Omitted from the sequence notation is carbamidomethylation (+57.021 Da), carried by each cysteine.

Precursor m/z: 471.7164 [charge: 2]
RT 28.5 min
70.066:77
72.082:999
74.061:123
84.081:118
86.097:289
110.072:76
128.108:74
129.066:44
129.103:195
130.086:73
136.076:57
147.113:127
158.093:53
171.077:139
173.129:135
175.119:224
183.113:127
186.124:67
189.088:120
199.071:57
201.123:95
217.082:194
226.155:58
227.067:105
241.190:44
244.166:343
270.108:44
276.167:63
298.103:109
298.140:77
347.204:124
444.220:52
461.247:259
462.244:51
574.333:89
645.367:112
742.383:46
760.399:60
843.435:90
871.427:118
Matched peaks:
- y2, 244.166
- y1-H2O, 129.103
- b2, 217.082
- y1, 147.113
- a1, 74.061
- a2, 189.088
- Imm-K-NH3, 84.081
- Imm-P, 70.066
- y1-NH3, 130.086
- y2-H2O, 226.155
- b2-H2O, 199.071
- Imm-Y, 136.076
ID: TDTSMYPK [90%]
Modified residues: none | Calculated monoisotopic mass: 941.4164 Da | Error: +1.9 ppm | Source protein: Beta-glucuronidase (Gusb, P12265) | Protein positions: 189-196 | Residues the ladder does not order: T1-D2, T3-Y6

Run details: The specimen is from Mus musculus. The digest was prepared with trypsin. Spectra were acquired by HCD fragmentation.